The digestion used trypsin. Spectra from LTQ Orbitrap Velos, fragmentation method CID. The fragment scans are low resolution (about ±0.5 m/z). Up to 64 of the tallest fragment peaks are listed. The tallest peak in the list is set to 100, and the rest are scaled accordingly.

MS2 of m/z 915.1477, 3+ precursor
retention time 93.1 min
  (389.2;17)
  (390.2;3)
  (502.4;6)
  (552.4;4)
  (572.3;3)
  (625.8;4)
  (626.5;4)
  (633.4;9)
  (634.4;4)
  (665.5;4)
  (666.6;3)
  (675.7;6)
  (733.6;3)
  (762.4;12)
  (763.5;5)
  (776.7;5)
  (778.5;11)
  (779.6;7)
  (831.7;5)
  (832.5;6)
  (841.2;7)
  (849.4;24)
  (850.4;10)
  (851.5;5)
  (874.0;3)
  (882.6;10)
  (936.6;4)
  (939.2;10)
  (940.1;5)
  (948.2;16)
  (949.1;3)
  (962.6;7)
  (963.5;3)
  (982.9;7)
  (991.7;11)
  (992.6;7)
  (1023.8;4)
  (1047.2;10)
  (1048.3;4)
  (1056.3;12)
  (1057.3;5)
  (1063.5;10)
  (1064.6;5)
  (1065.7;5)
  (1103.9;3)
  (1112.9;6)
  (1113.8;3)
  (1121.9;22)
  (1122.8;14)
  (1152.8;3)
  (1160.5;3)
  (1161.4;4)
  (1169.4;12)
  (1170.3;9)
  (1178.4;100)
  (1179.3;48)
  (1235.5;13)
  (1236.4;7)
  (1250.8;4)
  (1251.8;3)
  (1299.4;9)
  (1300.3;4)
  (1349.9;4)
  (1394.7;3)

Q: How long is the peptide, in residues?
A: Its length is 25 residues.

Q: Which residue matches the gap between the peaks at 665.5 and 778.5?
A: The spacing comes out at 113.0. That corresponds to leucine or isoleucine (L/I), residue mass 113.1.

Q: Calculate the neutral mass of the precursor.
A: Mass (neutral) 2742.421 Da, computed as (m/z − 1.00728) × 3.

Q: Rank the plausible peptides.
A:
1) RGQPILIGTSQVVDSETLSEMLNQK, 99%

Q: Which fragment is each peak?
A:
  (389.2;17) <y3>
  (390.2;3) <y3 M+1>
  (502.4;6) <y4>
  (552.4;4) <b5>
  (572.3;3) <none>
  (625.8;4) <b12++>
  (626.5;4) <none>
  (633.4;9) <y5>
  (634.4;4) <y5 M+1>
  (665.5;4) <b6>
  (666.6;3) <none>
  (675.7;6) <b13++>
  (733.6;3) <none>
  (762.4;12) <y6>
  (763.5;5) <y6 M+1>
  (776.7;5) <b15++>
  (778.5;11) <b7>
  (779.6;7) <b7 M+1>
  (831.7;5) <none>
  (832.5;6) <none>
  (841.2;7) <b16++>
  (849.4;24) <y7>
  (850.4;10) <y7 M+1>
  (851.5;5) <none>
  (874.0;3) <none>
  (882.6;10) <b17-H2O++>
  (936.6;4) <b9>
  (939.2;10) <b18-H2O++>
  (940.1;5) <none>
  (948.2;16) <b18++>
  (949.1;3) <none>
  (962.6;7) <y8>
  (963.5;3) <y8 M+1>
  (982.9;7) <none>
  (991.7;11) <b19++>
  (992.6;7) <none>
  (1023.8;4) <none>
  (1047.2;10) <b20-H2O++>
  (1048.3;4) <none>
  (1056.3;12) <b20++>
  (1057.3;5) <none>
  (1063.5;10) <y9>
  (1064.6;5) <y9 M+1>
  (1065.7;5) <none>
  (1103.9;3) <none>
  (1112.9;6) <none>
  (1113.8;3) <none>
  (1121.9;22) <b21++>
  (1122.8;14) <none>
  (1152.8;3) <none>
  (1160.5;3) <none>
  (1161.4;4) <none>
  (1169.4;12) <b22-H2O++ or b22-NH3++>
  (1170.3;9) <none>
  (1178.4;100) <b22++>
  (1179.3;48) <none>
  (1235.5;13) <b23++>
  (1236.4;7) <none>
  (1250.8;4) <b12>
  (1251.8;3) <b12 M+1>
  (1299.4;9) <b24++>
  (1300.3;4) <none>
  (1349.9;4) <b13>
  (1394.7;3) <y12>

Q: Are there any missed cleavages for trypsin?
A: The enzyme failed to cut after R1, giving a count of 1.